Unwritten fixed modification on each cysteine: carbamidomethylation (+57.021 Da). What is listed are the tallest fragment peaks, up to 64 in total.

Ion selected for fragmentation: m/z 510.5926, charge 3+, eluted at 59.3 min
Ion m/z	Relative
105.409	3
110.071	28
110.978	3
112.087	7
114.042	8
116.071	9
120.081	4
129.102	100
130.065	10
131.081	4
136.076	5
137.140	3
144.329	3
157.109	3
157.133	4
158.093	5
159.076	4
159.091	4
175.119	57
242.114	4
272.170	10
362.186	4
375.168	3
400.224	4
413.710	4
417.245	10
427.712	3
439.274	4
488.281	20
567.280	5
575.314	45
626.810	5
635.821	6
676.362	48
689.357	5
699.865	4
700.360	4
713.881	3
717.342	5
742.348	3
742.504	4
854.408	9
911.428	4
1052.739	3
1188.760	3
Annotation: 110.07 immonium H, 112.09 immonium R-NH3, 131.08 internal SA-CO, 157.11 y_1-H2O+, 158.09 y_1-NH3+, 159.08 internal SA, 159.09 immonium W, 175.12 y_1+, 375.17 b_3+, 417.25 y_3+, 427.71 b_6++, 488.28 y_4+, 575.31 y_5+, 626.81 y_10-H2O++, 635.82 y_10++, 676.36 y_6+, 689.36 a_5+, 699.87 y_11++, 717.34 b_5+, 854.41 b_6+
Top hit: MKDRWHTSALER [99%]
PTMs: none
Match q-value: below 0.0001
Organism: Leishmania tarentolae
Order taken from the database: R4-W5, L10-E11

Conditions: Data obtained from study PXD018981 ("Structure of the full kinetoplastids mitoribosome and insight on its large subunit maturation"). Organisms in this study: Leishmania tarentolae and Trypanosoma cruzi cruzi. Enzyme: trypsin. These spectra were measured on Q Exactive.